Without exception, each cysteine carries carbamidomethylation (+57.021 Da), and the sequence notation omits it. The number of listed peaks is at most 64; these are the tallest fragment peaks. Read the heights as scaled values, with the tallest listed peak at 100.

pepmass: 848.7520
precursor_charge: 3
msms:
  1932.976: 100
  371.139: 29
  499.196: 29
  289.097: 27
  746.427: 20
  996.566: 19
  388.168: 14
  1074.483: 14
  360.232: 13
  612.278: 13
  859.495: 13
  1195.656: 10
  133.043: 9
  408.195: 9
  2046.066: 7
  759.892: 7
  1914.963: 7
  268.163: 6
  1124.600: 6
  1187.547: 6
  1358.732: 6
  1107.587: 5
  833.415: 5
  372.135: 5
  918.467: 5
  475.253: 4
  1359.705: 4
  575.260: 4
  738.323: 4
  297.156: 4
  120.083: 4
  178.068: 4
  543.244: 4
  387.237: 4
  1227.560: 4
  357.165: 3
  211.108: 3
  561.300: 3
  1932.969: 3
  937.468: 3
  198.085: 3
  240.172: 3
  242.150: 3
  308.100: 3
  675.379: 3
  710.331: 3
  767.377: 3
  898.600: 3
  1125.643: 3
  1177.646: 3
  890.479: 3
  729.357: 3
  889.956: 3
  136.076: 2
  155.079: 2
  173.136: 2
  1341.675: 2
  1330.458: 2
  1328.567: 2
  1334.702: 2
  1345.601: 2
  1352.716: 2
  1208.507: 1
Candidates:
1. [Gln->pyro-Glu]-QVCQLPGLFCYAQHIASIDGKR, probability 0.99
PTMs: cyclisation to pyroglutamate on the N-terminus; Formula: C112H174N32O32S2; Calculated monoisotopic mass: 2543.2413 Da; Precursor error: -2.8 ppm; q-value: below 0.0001; Neutral mass: 2543.234 Da
Fragment matches:
ion	m/z
y(3)	360.232
y(6)	675.379
y(7)	746.427
y(8)	859.495
y(9)	996.566
y(11)	1195.656
y(12)	1358.732
y(14)^2	833.415
y(15)^2	889.956
y(16)^2	918.467
y(17)	1932.976
y(18)	2046.066
b(2)	211.108
b(3)	371.139
b(4)	499.196
b(5)	612.278
y(10)-NH3	1107.587
y(11)-H2O	1177.646
y(12)-NH3	1341.675
y(17)-H2O	1914.963
int. QL	242.150
int. CQ	289.097
int. VCQ	388.168
Imm-F	120.083
Imm-C(cam)	133.043
Imm-Y	136.076

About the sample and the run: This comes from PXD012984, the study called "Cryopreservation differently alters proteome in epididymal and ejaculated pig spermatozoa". The material is from Sus scrofa domesticus. The proteins underwent trypsin digestion. Note that the instrument was TripleTOF 5600.